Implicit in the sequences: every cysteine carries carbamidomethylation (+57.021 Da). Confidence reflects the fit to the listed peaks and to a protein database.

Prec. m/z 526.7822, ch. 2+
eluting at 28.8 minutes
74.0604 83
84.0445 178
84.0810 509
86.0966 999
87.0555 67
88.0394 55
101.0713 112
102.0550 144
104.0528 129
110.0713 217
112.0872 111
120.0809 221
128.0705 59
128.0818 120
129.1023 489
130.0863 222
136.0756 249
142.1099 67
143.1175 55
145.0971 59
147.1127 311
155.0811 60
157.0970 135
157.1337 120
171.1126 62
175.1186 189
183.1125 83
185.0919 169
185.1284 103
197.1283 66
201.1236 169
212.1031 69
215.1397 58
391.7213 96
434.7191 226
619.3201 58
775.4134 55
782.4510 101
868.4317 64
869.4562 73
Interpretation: LAPNEFPHK
Certainty: strong, 90%
Chemical formula: C49H73N13O13; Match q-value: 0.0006; Source protein: Sorting nexin-27 (Snx27, Q3UHD6); Species: Mus musculus; Measured neutral mass: 1051.550 Da; Residues the ladder does not order: L1-A2, P3-H8
Ions assigned:
immonium E-18	84.0445
immonium K-17	84.0810
immonium L/I	86.0966
immonium N	87.0555
immonium E	102.0550
immonium H	110.0713
immonium F	120.0809
y1-18	129.1023
y1-17	130.0863
y1	147.1127
a2	157.1337
b2	185.1284
y7^2	434.7191
y7	868.4317

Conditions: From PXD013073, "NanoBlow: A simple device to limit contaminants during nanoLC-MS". Source species: Mus musculus. The enzyme used for digestion was trypsin. The measurements used Q Exactive as the mass spectrometer and HCD for fragmentation.